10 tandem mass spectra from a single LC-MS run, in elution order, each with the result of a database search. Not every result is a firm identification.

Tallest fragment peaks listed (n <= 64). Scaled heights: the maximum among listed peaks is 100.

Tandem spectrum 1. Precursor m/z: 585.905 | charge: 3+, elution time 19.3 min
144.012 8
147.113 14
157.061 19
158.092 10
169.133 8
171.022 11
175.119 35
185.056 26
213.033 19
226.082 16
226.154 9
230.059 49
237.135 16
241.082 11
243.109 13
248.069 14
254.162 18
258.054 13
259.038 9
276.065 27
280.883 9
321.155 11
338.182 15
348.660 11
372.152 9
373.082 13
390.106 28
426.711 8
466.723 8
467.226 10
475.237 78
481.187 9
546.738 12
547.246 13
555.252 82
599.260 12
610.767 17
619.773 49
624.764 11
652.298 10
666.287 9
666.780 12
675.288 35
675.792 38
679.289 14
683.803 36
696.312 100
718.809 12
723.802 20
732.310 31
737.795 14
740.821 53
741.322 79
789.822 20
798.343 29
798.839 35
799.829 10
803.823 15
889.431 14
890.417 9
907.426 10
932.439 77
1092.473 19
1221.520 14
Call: C(cam)DNQEC(cam)PRPTC(cam)YR
Confidence in the match: near certain, 99%
Could also be: -
Peak identities: 158.092 y1-17, 175.119 y1, 243.109 internal-NQ, 248.069 a2, 254.162 internal-PR, 258.054 b2-18, 276.065 b2, 321.155 y2-17, 338.182 y2, 348.660 y5^2, 372.152 internal-NQE, 373.082 b3-17, 390.106 b3, 426.711 y6^2, 466.723 y7-17^2, 467.226 y7-17^2 13C, 475.237 y7^2, 481.187 y3-17, 546.738 y8-17^2, 555.252 y8^2, 599.260 y4, 610.767 y9-18^2, 619.773 y9^2, 675.288 y10-17^2, 675.792 y10-17^2 13C, 679.289 y5-17, 683.803 y10^2, 696.312 y5, 732.310 y11-17^2, 740.821 y11^2, 741.322 y11^2 13C, 789.822 y12-17^2, 798.343 y12^2, 798.839 y12^2 13C, 932.439 y7-17, 1092.473 y8-17, 1221.520 y9-17

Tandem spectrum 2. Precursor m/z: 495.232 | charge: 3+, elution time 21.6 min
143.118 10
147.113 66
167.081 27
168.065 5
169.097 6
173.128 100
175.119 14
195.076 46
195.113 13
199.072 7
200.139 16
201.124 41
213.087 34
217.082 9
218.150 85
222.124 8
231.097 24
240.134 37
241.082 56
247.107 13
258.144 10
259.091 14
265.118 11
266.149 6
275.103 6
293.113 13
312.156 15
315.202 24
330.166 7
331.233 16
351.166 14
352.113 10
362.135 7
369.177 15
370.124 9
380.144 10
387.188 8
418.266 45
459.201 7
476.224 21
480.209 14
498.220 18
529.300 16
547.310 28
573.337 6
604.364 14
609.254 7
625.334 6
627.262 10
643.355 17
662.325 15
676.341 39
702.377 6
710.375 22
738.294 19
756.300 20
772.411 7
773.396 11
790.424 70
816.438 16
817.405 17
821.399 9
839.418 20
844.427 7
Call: EEEEKEYESLAK
Confidence in the match: near certain, 99%
Could also be: -
Peak identities: 147.113 y1, 200.139 y2-18, 201.124 y2-17, 218.150 y2, 231.097 a2, 241.082 b2-18, 259.091 b2, 312.156 internal-ESL-18, 330.166 internal-ESL, 331.233 y3, 362.135 internal-YES-18, 369.177 internal-EEK-18, 370.124 b3-18, 380.144 internal-YES, 387.188 internal-EEK, 418.266 y4, 529.300 y5-18, 547.310 y5, 627.262 b5-18, 710.375 y6, 756.300 b6-18, 821.399 y7-18, 839.418 y7

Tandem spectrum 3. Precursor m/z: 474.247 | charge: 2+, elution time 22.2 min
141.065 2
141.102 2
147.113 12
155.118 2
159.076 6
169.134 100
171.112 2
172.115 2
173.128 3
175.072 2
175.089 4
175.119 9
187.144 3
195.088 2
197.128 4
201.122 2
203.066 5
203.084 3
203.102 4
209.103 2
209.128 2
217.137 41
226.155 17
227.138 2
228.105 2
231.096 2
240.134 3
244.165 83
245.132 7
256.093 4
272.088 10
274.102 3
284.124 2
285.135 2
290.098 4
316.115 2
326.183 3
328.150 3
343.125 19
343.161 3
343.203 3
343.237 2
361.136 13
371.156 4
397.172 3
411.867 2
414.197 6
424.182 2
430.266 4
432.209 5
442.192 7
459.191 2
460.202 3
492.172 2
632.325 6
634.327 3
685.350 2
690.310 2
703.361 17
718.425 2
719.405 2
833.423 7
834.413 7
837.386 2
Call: LMASDSVPK
Confidence in the match: near certain, 99%
Could also be: -
Peak identities: 147.113 y1, 217.137 a2, 226.155 y2-18, 227.138 y2-17, 244.165 y2, 245.132 b2, 256.093 internal-ASD-18, 272.088 internal-SDS-18, 274.102 internal-ASD, 290.098 internal-SDS, 343.237 y3, 361.136 internal-ASDS, 430.266 y4, 632.325 y6, 685.350 y7-18, 703.361 y7

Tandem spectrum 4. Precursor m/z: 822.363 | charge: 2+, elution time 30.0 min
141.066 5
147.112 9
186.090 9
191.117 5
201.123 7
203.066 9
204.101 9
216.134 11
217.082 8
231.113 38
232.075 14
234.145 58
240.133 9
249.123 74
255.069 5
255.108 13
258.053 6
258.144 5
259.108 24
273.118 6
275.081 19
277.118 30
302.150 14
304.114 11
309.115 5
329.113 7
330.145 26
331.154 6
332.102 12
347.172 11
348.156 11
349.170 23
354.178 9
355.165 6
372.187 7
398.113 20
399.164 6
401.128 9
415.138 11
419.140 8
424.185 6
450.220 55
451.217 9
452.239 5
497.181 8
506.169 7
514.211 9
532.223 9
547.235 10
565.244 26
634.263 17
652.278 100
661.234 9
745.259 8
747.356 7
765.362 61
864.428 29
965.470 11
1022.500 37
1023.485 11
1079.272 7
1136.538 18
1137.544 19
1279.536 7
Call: EFAC(cam)NGTVISDTDSK
Confidence in the match: near certain, 99%
Could also be: -
Peak identities: 147.112 y1, 201.123 internal-TV, 203.066 internal-SD, 216.134 y2-18, 217.082 internal-DT, 232.075 internal-AC(cam), 234.145 y2, 240.133 internal-GTV-18, 249.123 a2, 255.108 internal-NGT-18, 258.144 internal-GTV, 259.108 b2-18, 273.118 internal-NGT, 275.081 internal-C(cam)N, 277.118 b2, 304.114 internal-SDT, 330.145 b3-18, 332.102 internal-C(cam)NG, 348.156 b3, 349.170 y3, 372.187 internal-NGTV, 419.140 internal-SDTD, 450.220 y4, 547.235 y5-18, 565.244 y5, 634.263 y6-18, 652.278 y6, 661.234 b6-18, 747.356 y7-18, 765.362 y7, 864.428 y8, 965.470 y9, 1022.500 y10, 1136.538 y11, 1137.544 y11 13C, 1279.536 y12-17

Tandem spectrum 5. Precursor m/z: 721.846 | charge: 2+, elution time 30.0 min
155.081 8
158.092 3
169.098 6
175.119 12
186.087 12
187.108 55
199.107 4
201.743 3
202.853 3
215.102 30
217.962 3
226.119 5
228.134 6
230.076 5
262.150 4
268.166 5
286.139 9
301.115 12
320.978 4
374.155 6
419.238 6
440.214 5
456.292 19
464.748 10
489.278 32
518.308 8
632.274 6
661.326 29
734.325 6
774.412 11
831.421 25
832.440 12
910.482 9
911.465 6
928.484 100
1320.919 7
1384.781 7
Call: DVANDPGLGDVQSR
Confidence in the match: near certain, 99%
Could also be: -
Peak identities: 155.081 internal-PG, 158.092 y1-17, 175.119 y1, 186.087 internal-AN, 187.108 a2, 215.102 b2, 228.134 internal-VQ, 230.076 internal-ND, 262.150 y2, 268.166 internal-PGL, 286.139 b3, 301.115 internal-AND, 440.214 internal-PGLGD, 464.748 y9^2, 489.278 y4, 661.326 y6, 774.412 y7, 910.482 y9-18, 911.465 y9-17, 928.484 y9

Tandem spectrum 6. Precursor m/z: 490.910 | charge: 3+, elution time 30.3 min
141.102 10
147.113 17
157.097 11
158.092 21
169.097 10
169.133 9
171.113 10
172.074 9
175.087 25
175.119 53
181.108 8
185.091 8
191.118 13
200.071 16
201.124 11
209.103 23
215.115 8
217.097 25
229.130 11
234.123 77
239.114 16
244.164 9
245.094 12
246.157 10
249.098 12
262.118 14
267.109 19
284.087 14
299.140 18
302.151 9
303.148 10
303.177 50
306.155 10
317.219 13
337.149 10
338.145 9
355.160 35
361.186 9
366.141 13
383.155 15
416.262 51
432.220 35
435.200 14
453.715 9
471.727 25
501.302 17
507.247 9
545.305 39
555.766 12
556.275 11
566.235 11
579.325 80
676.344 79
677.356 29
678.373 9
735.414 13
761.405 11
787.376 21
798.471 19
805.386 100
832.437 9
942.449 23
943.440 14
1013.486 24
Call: NFVPAHEMIEAGR
Confidence in the match: near certain, 99%
Could also be: -
Peak identities: 141.102 internal-PA-28, 158.092 y1-17, 169.097 internal-PA, 175.119 y1, 181.108 internal-AH-28, 209.103 internal-AH, 215.115 y2-17, 234.123 a2, 239.114 internal-HE-28, 245.094 b2-17, 249.098 internal-HE-18, 262.118 b2, 267.109 internal-HE, 303.177 y3, 306.155 internal-PAH, 338.145 internal-AHE, 361.186 b3, 432.220 y4, 435.200 internal-PAHE, 471.727 y8^2, 507.247 y9^2, 545.305 y5, 555.766 y10^2, 566.235 internal-PAHEM, 676.344 y6, 787.376 y7-18, 805.386 y7, 942.449 y8, 1013.486 y9

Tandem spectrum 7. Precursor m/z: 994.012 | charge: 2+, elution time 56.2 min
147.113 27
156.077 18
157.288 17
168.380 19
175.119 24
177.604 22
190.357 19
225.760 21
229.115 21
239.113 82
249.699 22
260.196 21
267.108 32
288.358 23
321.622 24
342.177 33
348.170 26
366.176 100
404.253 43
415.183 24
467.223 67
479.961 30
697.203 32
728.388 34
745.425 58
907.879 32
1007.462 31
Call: VEHTFLSEDAINNLGSLK
Confidence in the match: very likely, 90%
Could also be: -
Peak identities: 147.113 y1, 229.115 b2, 239.113 internal-HT, 260.196 y2, 267.108 internal-EH, 342.177 internal-INN, 348.170 b3-18, 366.176 b3, 404.253 y4, 467.223 b4, 728.388 y7-17, 745.425 y7

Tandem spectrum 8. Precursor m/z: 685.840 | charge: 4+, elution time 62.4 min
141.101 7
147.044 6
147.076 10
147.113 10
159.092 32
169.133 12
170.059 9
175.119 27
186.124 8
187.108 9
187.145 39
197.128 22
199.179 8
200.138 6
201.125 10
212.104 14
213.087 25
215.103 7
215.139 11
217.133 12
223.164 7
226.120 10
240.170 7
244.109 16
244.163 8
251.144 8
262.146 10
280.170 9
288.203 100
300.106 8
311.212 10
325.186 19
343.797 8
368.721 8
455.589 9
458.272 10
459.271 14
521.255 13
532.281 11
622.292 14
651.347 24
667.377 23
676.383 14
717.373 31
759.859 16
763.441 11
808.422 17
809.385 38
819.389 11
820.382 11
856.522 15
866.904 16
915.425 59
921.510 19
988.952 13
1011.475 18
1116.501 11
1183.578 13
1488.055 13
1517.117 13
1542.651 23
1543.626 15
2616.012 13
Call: VDKPNLPFPDVAERVEDASEEDLR
Confidence in the match: very likely, 90%
Could also be: -
Peak identities: 175.119 y1, 187.108 a2, 215.103 b2, 288.203 y2, 325.186 b3-18, 532.281 y4, 667.377 b6, 759.859 y13^2, 809.385 y14^2, 819.389 y7, 866.904 y15^2, 915.425 y16^2, 988.952 y17^2

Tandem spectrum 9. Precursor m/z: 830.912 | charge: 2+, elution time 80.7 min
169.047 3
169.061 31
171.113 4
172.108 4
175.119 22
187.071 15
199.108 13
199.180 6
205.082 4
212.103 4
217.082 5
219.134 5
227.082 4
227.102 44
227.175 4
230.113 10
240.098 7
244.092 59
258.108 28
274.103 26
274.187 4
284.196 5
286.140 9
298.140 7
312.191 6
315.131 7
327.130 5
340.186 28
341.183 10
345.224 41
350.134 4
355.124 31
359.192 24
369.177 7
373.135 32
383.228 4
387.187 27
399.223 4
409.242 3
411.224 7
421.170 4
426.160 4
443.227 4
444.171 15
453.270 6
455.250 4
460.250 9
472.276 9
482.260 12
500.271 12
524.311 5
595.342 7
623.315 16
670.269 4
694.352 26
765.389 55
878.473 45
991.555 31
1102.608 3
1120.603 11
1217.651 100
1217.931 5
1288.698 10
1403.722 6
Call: (ac)-SGADAPEILAAYDAVR
Confidence in the match: near certain, 99%
Could also be: -
Peak identities: 169.061 b2-18, 171.113 internal-AV, 175.119 y1, 187.071 b2, 199.108 internal-PE-28, 199.180 internal-IL-28, 227.102 internal-PE, 227.175 internal-IL, 230.113 a3, 240.098 b3-18, 244.092 internal-GAD, 258.108 b3, 274.187 y2, 286.140 internal-DAV, 298.140 internal-APE, 315.131 internal-GADA, 340.186 internal-PEI, 345.224 y3, 350.134 internal-AYD, 355.124 b4-18, 373.135 b4, 411.224 internal-APEI, 421.170 internal-AAYD, 426.160 b5-18, 443.227 y4-17, 444.171 b5, 453.270 internal-PEIL, 460.250 y4, 524.311 internal-PEILA, 595.342 internal-PEILAA, 623.315 y5, 670.269 b7, 694.352 y6, 765.389 y7, 878.473 y8, 991.555 y9, 1120.603 y10, 1217.651 y11, 1288.698 y12, 1403.722 y13

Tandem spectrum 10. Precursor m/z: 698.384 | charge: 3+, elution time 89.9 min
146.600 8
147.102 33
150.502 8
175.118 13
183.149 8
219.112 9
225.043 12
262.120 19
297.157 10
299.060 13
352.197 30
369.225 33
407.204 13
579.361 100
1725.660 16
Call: FNIDAINDAIVNTIPIPPR
Confidence in the match: toss-up, 60%
Could also be: -
Peak identities: 175.118 y1, 262.120 b2, 352.197 y3-17, 369.225 y3, 579.361 y5

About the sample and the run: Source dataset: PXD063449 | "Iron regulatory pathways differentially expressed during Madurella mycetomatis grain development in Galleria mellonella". Biological source: Madurella mycetomatis. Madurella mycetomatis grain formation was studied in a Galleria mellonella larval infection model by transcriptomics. The sample: strain: MM55; material: mycelia; treatment: iron limitation; time: 7 days; medium: iron-deplete yeast nitrogen base with glucose and glutamine, pH 6.5; extract: SDS lysate, FASP tryptic digest. The peptides result from digestion with trypsin. The mass spectrometer used was Q Exactive, with HCD as the fragmentation method.